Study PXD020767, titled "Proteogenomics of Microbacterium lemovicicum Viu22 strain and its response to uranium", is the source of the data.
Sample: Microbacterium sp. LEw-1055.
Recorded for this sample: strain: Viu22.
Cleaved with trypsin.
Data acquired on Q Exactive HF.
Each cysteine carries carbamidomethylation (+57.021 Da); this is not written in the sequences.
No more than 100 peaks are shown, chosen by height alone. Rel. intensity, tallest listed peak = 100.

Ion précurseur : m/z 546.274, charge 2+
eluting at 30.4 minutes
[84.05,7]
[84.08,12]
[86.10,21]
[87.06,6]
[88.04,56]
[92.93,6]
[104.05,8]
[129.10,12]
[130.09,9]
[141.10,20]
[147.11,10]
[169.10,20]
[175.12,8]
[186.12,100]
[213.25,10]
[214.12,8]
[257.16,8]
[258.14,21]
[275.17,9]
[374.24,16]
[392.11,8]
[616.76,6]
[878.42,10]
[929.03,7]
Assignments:
84.05: immonium E-H2O
84.08: immonium K-NH3
86.10: immonium L/I
87.06: a1
88.04: immonium D
104.05: immonium M
129.10: y1-H2O
130.09: y1-NH3
147.11: y1
186.12: a2
214.12: b2
257.16: y2-H2O
258.14: y2-NH3
275.17: y2
374.24: y3
392.11: internal M(+15.99)DE
878.42: y7
What it could be:
* NVM(+15.99)DEIVQK (very high)
Molecular formula: C45H78N12O17S | Matched intensity: 81% | Cleavages seen: 4 of 8